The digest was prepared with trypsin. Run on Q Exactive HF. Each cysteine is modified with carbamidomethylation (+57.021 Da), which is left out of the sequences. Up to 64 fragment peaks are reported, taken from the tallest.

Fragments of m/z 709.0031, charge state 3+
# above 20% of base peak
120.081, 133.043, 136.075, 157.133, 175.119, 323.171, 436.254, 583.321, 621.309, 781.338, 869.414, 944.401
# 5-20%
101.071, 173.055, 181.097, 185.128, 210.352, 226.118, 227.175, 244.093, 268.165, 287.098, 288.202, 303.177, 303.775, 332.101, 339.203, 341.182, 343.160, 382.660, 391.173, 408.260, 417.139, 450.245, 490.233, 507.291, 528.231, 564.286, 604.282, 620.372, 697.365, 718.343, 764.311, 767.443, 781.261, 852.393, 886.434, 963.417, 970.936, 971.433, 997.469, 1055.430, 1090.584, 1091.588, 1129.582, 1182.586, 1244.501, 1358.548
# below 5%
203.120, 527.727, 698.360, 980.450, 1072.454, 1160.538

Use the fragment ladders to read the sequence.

Neutral mass 2123.987 Da (precursor m/z 709.0031, 3+).

The y ladder begins at 19.018 (water plus a proton) and is read from the C-terminus:
y1 175.119: +156.101 = R
y2 303.177: +128.058 = Q
y3 450.245: +147.068 = F
y4 564.286: +114.041 = N
y5 621.309: +57.023 = G
y6 781.338: +160.029 = C(+57.02)
y7 944.401: +163.063 = Y
y8 1072.454: +128.053 = Q
y10 1244.501: +172.047 = a gap (could be D + G, in either order)
y11 1358.548: +114.047 = N
From the last y ion to the whole peptide (MH+): 766.45 = residues left unassigned

With a proton (1.007) as the starting point, the b ladder from the N-terminus reads:
b2 185.128: +184.121 = a gap (could be A + L/I, in either order)
b ion 507.291: +322.163 = residues left unassigned
b ion 620.372: +113.081 = L/I
b ion 767.443: +147.071 = F

Putting the steps together: [184.121 Da][322.163 Da]LFN[172.047 Da]QYCGNFQR. This is not a full sequence. L = Leu or Ile.

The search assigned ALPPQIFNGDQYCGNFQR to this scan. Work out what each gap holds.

184.121 Da is AL, whose residues add up to 184.121.
322.163 Da is PPQ, whose residues add up to 322.164.
172.047 Da is GD, whose residues add up to 172.048.
The peptide's calculated mass is 2123.985 Da.

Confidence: 0.99
Matched peaks: {"y1 +R": 175.119, "y2 +Q": 303.177, "y3 +F": 450.245, "y4 +N": 564.286, "y5 +G": 621.309, "y6 +C": 781.338, "y6(2+)": 391.173, "y7 +Y": 944.401, "y8 +Q": 1072.454, "y10 +GD": 1244.501, "y11 +N": 1358.548, "y16(2+)": 970.936, "b2 +AL": 185.128, "b5 +PPQ": 507.291, "b6 +I": 620.372, "b7 +F": 767.443, "y5-NH3": 604.282, "y6-NH3": 764.311, "y6-NH3(2+)": 382.660, "y8-NH3": 1055.430, "a2": 157.133, "internal GD": 173.055, "internal PQ": 226.118, "internal DQ": 244.093, "internal NGD": 287.098, "internal PPQ": 323.171, "internal CGN": 332.101, "internal PQI": 339.203, "internal LPPQ": 436.254, "internal PPQIF": 583.321, "internal PPQIFN": 697.365, "imm Q": 101.071, "imm F": 120.081, "imm C(cam)": 133.043, "imm Y": 136.075, "y16(2+) 13C": 971.433}